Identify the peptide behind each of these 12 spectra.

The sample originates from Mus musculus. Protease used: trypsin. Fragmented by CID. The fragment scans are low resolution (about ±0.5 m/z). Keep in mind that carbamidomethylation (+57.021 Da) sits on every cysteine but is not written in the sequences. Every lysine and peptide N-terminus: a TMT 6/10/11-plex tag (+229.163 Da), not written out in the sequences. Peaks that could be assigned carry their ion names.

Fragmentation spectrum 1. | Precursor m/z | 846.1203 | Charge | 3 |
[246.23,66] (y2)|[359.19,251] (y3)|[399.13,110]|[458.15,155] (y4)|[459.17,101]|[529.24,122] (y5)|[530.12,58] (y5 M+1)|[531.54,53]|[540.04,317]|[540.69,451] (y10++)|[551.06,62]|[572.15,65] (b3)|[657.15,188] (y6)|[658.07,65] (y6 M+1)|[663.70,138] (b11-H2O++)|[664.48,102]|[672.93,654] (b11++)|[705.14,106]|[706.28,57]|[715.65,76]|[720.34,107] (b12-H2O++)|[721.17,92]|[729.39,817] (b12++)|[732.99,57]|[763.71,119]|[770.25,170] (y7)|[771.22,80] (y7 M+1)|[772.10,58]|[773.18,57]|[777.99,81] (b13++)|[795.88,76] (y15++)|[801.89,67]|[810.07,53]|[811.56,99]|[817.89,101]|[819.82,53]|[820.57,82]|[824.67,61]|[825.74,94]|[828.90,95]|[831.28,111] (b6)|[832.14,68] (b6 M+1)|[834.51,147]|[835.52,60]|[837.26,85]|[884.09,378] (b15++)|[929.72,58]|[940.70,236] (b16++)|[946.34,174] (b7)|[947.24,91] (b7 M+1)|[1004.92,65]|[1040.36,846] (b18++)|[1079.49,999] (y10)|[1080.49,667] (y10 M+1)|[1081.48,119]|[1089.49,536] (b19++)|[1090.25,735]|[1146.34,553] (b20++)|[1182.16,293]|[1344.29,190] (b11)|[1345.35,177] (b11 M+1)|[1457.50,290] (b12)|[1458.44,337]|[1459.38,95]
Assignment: DNLGSDDPEGDIPVLLQAVLAR
Probability correct: 99%
Protein: Nipped-B-like protein (Nipbl, Q6KCD5) | Measured neutral mass: 2535.339 Da

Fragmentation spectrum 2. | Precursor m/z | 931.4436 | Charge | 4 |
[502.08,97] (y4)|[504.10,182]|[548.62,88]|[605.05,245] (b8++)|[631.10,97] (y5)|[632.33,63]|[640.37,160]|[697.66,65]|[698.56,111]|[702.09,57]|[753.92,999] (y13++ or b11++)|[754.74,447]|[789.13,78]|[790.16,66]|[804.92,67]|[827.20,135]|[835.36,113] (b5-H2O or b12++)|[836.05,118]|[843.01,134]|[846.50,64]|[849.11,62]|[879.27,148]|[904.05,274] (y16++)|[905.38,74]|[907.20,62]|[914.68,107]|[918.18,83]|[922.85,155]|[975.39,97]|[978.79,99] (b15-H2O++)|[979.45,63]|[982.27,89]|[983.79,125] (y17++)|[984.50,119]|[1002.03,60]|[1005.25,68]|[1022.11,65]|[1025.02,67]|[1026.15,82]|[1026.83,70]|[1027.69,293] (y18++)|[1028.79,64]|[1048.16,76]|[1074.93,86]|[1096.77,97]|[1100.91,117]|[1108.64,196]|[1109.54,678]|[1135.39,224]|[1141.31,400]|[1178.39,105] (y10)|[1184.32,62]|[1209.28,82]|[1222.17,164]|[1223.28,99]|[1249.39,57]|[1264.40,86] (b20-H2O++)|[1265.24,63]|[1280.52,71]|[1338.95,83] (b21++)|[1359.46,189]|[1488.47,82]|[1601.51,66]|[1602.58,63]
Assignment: EFIFSELLANLYSCGDQNTLMEESAEQAQR
Probability correct: 90%
Protein: Dynamin-1 (Dnm1, P39053) | Measured neutral mass: 3721.745 Da

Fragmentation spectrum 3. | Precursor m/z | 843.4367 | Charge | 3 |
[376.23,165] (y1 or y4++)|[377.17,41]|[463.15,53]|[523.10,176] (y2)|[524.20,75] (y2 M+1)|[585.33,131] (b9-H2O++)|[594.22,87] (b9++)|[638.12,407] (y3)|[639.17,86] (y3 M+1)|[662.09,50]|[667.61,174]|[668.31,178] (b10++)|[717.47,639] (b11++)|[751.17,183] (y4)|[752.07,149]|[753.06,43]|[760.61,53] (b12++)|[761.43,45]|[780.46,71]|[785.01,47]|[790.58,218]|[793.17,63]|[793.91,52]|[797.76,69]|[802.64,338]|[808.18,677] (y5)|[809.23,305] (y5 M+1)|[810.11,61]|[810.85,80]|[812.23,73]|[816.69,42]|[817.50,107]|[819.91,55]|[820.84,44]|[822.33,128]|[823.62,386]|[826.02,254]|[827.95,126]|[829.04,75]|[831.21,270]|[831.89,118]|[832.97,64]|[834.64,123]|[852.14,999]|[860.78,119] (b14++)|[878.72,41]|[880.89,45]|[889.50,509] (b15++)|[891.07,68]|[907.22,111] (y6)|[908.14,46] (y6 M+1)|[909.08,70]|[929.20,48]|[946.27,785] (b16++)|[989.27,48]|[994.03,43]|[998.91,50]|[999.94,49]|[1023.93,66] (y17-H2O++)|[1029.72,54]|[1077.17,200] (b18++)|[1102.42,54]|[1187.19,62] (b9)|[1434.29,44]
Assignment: YADDSFTSAFVSTVGIDFK
Probability correct: 90%
Measured neutral mass: 2527.288 Da

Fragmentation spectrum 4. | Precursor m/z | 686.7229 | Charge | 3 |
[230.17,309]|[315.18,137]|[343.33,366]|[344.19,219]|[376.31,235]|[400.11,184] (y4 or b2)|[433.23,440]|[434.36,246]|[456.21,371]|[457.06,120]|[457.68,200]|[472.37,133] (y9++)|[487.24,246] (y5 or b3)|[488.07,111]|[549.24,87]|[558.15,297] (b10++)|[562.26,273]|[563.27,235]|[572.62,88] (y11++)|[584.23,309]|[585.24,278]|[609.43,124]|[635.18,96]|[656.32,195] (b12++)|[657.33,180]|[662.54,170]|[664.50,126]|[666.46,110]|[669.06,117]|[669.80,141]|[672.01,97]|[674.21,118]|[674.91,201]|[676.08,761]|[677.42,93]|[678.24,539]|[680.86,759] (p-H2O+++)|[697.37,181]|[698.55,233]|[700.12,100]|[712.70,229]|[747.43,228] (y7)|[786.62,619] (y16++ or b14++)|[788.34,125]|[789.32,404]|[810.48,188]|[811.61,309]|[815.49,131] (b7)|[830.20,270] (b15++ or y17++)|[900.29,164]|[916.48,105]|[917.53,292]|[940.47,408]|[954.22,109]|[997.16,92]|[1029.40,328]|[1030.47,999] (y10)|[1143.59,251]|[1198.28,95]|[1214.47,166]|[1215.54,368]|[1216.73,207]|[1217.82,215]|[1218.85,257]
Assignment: GLSLGSAVNSPVLFSPAGR
Probability correct: 90%
Protein: Nuclear pore complex protein Nup133 (Nup133, Q8R0G9) | Measured neutral mass: 2057.147 Da

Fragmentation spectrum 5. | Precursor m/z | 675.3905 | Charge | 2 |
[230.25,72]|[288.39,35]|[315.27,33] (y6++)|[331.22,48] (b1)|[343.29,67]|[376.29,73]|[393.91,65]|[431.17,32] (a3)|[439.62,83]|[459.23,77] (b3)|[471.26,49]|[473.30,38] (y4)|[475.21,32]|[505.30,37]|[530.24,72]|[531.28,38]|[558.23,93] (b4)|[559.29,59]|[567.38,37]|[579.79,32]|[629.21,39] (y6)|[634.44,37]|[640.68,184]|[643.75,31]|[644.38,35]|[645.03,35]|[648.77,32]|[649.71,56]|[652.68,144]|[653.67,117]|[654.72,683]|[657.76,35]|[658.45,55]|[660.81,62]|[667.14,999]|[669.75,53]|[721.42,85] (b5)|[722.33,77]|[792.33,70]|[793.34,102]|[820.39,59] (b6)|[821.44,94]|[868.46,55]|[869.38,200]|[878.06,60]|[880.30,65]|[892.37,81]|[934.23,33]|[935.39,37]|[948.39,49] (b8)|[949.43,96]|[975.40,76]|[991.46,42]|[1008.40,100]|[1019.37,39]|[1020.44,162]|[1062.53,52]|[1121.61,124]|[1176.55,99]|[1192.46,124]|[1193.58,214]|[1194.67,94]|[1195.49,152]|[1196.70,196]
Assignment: TGAVYVGAINR
Probability correct: 99%
Protein: Plexin-A2 (Plxna2, P70207) | Measured neutral mass: 1348.766 Da

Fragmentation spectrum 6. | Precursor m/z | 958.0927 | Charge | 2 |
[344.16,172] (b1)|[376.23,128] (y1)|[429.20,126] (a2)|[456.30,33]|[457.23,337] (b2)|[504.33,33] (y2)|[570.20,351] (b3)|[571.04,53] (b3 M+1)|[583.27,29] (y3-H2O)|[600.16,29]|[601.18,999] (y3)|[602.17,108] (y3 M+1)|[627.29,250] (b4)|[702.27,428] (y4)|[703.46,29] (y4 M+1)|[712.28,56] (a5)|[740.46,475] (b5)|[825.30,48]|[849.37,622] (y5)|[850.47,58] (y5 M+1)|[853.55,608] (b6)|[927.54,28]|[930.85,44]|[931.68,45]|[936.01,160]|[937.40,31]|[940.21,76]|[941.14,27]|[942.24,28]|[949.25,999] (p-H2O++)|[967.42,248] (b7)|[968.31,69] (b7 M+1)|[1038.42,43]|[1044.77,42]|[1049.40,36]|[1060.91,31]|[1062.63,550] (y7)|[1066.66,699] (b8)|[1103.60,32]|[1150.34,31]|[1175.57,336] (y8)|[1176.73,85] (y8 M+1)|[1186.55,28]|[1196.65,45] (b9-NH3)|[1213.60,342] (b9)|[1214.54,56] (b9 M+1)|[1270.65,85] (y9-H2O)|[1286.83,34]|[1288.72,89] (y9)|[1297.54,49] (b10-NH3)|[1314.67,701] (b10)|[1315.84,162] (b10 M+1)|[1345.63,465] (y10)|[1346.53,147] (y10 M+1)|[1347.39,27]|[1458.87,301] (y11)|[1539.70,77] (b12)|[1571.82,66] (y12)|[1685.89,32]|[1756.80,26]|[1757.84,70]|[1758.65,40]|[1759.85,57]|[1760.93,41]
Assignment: NIIGLLNVFTPQK
Probability correct: 99%
Protein: Mitogen-activated protein kinase 8 (Mapk8, Q91Y86) | Measured neutral mass: 1914.171 Da

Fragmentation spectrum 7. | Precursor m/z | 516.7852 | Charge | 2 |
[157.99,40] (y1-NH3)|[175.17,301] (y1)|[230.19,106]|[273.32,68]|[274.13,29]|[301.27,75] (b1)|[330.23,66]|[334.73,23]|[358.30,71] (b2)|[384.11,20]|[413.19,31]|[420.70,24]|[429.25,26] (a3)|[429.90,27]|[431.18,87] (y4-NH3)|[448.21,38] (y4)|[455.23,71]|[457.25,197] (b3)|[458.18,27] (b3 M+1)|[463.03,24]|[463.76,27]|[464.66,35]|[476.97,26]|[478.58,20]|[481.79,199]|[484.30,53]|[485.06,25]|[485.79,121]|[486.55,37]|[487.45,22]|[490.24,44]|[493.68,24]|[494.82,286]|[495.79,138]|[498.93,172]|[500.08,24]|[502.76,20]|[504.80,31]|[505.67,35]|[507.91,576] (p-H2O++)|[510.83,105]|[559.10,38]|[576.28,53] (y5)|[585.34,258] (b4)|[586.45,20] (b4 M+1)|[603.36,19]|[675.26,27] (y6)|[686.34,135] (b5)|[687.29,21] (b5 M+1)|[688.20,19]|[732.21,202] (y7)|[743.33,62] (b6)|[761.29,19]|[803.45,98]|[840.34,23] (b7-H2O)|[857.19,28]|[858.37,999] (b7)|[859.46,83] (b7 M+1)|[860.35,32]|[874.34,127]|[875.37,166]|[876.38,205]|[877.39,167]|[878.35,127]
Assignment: AGVQTGDR
Probability correct: 99%
Protein: Rho guanine nucleotide exchange factor 12 (Arhgef12, Q8R4H2) | Measured neutral mass: 1031.556 Da

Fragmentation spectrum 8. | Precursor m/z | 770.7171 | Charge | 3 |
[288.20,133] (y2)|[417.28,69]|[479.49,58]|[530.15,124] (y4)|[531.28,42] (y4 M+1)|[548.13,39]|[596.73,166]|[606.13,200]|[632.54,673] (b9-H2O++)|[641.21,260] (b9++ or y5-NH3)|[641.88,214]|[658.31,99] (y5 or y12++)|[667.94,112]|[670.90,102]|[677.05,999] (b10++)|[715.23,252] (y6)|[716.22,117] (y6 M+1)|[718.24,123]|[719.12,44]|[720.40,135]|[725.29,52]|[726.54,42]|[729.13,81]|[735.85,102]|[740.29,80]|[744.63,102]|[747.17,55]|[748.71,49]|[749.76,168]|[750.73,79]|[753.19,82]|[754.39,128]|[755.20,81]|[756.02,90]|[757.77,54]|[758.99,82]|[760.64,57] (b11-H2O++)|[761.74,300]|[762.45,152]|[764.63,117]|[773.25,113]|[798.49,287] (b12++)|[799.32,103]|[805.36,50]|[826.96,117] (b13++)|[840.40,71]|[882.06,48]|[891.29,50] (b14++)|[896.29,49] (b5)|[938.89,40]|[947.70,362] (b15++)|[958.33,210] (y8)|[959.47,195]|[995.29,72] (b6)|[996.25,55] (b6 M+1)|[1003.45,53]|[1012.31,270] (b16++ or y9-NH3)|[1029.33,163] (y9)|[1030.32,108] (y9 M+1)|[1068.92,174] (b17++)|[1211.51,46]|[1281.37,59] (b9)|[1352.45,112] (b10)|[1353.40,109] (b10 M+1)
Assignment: YCDDIVNTAAWGGQLELR
Probability correct: 99%
Protein: Deubiquitinase OTUD6B (Otud6b, Q8K2H2) | Measured neutral mass: 2309.129 Da

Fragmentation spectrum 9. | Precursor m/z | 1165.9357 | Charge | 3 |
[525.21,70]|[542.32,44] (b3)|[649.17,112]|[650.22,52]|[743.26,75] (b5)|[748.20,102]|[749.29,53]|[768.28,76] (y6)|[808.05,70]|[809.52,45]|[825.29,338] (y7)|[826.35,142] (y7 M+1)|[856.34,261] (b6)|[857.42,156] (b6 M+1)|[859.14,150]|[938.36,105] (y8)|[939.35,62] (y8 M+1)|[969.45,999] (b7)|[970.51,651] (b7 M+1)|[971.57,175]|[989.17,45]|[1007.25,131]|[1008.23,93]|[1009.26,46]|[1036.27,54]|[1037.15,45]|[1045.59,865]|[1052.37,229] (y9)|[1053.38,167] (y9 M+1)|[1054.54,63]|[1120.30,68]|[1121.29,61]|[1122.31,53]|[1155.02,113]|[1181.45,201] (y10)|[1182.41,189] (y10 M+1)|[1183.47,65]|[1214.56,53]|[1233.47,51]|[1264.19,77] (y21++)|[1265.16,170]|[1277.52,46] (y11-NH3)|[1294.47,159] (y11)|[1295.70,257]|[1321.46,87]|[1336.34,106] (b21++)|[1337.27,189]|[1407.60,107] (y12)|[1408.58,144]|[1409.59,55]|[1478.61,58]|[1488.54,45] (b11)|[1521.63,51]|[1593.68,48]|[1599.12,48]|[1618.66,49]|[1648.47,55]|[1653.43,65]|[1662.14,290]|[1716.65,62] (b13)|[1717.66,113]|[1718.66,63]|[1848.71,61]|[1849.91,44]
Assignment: ALQSNILPFCDEVMQLLLENLGNENVHR
Probability correct: 99%
Protein: Importin subunit beta-1 (Kpnb1, P70168) | Measured neutral mass: 3494.785 Da

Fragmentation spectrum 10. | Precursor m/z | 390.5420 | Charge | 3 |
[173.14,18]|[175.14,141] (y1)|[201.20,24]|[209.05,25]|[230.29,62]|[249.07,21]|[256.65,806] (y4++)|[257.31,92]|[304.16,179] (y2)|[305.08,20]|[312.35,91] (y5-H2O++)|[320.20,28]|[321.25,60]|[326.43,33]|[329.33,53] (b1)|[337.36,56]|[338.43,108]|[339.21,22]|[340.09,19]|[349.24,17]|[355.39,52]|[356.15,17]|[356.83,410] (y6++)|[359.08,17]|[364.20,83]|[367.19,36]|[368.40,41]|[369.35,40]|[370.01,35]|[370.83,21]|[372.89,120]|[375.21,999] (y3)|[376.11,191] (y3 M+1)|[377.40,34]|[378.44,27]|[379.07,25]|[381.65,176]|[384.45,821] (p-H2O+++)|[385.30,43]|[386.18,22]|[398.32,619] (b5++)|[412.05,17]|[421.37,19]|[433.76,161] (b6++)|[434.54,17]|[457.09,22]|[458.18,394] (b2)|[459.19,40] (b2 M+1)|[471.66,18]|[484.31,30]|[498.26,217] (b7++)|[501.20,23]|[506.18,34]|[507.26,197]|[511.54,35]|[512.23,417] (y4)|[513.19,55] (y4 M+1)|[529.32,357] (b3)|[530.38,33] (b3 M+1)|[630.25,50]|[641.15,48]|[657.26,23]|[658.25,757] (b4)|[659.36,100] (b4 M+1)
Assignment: VEAEHAER
Probability correct: 99%
Protein: Protein FAM184B (Fam184b, Q0KK56) | Measured neutral mass: 1168.604 Da

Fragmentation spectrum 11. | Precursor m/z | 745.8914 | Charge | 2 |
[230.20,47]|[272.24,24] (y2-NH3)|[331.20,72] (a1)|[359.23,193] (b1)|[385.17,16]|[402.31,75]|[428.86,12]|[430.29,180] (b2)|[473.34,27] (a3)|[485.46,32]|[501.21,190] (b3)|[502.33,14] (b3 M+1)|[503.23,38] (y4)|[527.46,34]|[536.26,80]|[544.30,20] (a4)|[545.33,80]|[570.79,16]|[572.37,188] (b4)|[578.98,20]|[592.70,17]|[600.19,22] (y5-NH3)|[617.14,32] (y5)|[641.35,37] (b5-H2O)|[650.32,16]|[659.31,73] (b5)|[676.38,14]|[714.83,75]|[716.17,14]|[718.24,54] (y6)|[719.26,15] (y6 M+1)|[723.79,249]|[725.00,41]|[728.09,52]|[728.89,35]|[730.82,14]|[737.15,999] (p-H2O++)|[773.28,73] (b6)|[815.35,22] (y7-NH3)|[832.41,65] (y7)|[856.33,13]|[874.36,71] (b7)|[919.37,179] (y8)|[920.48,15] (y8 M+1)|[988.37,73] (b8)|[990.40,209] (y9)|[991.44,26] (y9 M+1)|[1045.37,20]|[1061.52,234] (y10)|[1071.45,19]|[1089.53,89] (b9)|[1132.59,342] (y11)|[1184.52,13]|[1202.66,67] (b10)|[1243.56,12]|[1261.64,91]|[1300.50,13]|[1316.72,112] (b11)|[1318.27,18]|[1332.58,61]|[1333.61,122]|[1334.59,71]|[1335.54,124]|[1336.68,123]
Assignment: EAAASNTNTLNR
Probability correct: 99%
Protein: Voltage-dependent calcium channel gamma-8 subunit (Cacng8, Q8VHW2) | Measured neutral mass: 1489.768 Da

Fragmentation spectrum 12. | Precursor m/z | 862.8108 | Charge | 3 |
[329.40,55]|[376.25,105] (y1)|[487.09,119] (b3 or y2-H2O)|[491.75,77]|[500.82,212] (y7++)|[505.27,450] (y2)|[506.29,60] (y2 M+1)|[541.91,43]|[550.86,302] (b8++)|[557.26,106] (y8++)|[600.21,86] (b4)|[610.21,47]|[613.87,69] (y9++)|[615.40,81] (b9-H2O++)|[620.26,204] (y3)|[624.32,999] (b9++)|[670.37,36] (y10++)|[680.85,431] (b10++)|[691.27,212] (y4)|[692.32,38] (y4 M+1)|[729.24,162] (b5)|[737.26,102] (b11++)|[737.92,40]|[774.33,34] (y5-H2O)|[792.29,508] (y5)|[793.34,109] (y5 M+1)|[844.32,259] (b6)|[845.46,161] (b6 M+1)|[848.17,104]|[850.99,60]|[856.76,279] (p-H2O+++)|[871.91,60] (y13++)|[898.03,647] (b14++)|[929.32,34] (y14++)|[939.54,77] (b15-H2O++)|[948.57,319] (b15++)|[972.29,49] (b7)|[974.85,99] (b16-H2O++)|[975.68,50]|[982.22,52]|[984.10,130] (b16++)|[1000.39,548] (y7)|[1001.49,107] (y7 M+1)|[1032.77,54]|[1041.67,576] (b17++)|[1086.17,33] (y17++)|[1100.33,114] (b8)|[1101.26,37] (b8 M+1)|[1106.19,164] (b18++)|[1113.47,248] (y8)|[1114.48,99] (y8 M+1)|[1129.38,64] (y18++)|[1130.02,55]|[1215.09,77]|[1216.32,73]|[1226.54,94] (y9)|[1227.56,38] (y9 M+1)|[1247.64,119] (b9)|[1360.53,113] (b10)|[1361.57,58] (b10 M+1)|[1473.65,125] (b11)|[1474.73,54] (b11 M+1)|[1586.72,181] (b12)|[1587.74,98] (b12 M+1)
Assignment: VSALEDQQFLIIHATADEK
Probability correct: 99%
Protein: A-type potassium channel modulatory protein DPP6 (Dpp6, Q9Z218) | Measured neutral mass: 2585.411 Da